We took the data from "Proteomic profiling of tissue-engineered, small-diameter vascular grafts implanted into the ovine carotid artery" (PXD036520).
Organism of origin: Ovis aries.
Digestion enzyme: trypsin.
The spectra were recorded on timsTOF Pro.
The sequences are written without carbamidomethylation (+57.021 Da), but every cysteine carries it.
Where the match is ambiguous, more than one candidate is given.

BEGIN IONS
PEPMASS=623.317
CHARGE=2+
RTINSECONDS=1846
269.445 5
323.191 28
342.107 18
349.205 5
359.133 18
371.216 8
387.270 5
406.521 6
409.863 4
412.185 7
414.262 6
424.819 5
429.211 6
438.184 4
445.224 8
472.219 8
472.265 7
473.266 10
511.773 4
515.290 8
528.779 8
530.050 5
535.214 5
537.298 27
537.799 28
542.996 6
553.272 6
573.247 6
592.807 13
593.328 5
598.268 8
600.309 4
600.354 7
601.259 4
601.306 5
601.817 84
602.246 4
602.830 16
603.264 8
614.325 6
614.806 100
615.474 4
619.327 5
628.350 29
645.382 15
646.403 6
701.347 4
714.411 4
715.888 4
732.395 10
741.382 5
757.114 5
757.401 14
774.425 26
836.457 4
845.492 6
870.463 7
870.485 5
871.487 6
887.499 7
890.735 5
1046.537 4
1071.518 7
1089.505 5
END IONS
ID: (carb)-EWIEGVTGRR 90%
PTMs: carbamylation on the N-terminus
Elemental formula: C53H84N18O17
Intensity explained: 49%
From protein: Calponin-1 (CNN1, Q7YRL2)
Order taken from the database: G5-R9
Fragment assignments: 645.382: y6 | 323.191: y6^2+ | 774.425: y7 | 887.499: y8 | 537.298: y9^2+ | 359.133: b2 | 472.219: b3 | 601.259: b4 | 1071.518: b9 | 371.216: y3-17 | 472.265: y4-17 | 628.350: y6-17 | 757.401: y7-17 | 870.485: y8-17 | 528.779: y9-17^2+ | 614.325: precursor-18^2+ | 614.806: precursor-17^2+ | 429.211: internal-WIE | 537.799: y9^2+ 13C